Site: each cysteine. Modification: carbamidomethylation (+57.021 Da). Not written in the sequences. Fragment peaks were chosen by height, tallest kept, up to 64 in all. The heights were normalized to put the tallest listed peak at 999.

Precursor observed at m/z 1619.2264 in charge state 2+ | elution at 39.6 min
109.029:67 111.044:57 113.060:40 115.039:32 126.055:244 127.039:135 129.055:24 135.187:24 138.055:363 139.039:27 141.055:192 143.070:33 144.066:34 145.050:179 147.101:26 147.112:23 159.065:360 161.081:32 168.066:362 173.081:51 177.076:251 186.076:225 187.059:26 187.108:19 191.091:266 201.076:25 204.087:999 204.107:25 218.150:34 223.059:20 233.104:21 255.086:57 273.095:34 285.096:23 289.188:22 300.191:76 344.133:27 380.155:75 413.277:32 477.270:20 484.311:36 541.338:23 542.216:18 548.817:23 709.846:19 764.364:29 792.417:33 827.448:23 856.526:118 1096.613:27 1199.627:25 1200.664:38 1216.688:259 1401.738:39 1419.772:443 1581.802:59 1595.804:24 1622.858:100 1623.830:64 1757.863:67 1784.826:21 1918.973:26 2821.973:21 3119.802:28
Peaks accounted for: {"y1": 147.112, "y2": 218.150, "y3": 289.188, "y5": 477.270, "b2": 187.108, "b3": 300.191, "b4": 413.277, "b5": 484.311, "b9": 827.448, "ox HexNAc fragment": 138.055, "ox HexNAc fragment": 144.066, "ox HexNAc-2H2O": 168.066, "ox HexNAc-H2O": 186.076, "ox HexNAc": 204.087, "Y0": 1216.688, "Y1": 1419.772, "Y2": 1622.858}
Potential peptides:
#1 SVIIAAANSTAAK, glycosylated (about 2020 Da of glycan, composition uncertain), taking the precursor as the M+1 isotope peak (prob. 90%)
Observed mass: 3236.438 Da

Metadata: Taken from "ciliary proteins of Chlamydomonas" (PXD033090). Sampled organism(s): Chlamydomonas reinhardtii. Sample conditions: strain: 21gr (CC-1690, mt+); genotype: wild type; material: cilia. Digestion: trypsin. The mass spectrometer used was Q Exactive HF, with HCD as the fragmentation method.